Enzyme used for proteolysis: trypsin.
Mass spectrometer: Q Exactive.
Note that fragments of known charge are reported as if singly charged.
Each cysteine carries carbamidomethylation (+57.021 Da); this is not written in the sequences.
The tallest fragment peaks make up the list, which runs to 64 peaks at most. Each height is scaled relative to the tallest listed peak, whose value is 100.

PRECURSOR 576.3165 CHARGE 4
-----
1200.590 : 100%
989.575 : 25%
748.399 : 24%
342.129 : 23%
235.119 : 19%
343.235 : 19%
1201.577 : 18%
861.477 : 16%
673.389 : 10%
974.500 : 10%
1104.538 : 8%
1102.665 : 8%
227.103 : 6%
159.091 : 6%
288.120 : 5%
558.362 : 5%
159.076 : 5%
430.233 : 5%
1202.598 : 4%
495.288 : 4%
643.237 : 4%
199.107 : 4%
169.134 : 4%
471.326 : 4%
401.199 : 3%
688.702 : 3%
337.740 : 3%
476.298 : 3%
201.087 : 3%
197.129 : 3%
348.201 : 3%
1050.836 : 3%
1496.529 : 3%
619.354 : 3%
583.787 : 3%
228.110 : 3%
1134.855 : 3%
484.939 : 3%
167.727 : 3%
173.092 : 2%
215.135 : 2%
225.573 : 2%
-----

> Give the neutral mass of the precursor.
A neutral mass of 2301.237 Da follows from (m/z − 1.00728) × 4.

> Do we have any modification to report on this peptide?
No modification to report.

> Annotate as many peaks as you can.
159.08 [SA internal], 159.09 [immonium W], 173.09 [AE-CO internal], 197.13 [b5+++], 199.11 [PE-CO internal], 201.09 [AE internal], 227.10 [PE internal], 235.12 [PH internal], 288.12 [SAE internal], 342.13 [PED internal], 343.24 [y3], 348.20 [PHL internal], 430.23 [y7++], 471.33 [y4], 476.30 [b4], 495.29 [b9++], 558.36 [y5], 619.35 [PHLLSA internal], 643.24 [PEDWD internal], 673.39 [y6], 974.50 [y8], 989.58 [b9], 1102.67 [b10], 1200.59 [y10]

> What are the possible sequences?
LKPHLLSAEIPEDWDSKPVK
How sure: confident, 99%

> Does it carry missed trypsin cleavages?
None.

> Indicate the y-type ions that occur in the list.
y3, y4, y5, y6, y7, y8 and y10.